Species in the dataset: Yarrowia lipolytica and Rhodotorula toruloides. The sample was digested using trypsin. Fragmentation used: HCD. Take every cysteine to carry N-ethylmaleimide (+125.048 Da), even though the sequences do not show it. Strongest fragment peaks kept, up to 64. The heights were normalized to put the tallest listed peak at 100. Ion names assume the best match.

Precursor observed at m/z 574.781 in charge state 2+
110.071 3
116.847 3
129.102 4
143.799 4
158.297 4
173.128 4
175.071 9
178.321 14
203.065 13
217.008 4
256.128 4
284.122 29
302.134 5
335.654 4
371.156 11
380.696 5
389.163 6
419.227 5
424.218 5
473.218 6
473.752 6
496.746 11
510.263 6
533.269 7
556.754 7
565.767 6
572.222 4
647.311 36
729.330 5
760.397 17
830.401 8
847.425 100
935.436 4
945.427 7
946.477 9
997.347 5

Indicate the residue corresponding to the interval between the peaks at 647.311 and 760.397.
Subtraction gives 113.086, which matches the residue mass of leucine or isoleucine (L/I) (113.084).

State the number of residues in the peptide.
It has 11 residues.

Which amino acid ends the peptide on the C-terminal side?
Lysine (K).

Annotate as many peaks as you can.
419.227 = y4, 533.269 = y5, 647.311 = y6, 760.397 = y7, 380.696 = y7(2+), 847.425 = y8, 424.218 = y8(2+), 946.477 = y9, 473.752 = y9(2+), 203.065 = b2, 302.134 = b3, 389.163 = b4, 129.102 = y1-H2O, 830.401 = y8-NH3, 284.122 = b3-H2O, 371.156 = b4-H2O, 175.071 = a2, 565.767 = prec-H2O(2+)

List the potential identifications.
DSVSLNNNSAK (99%)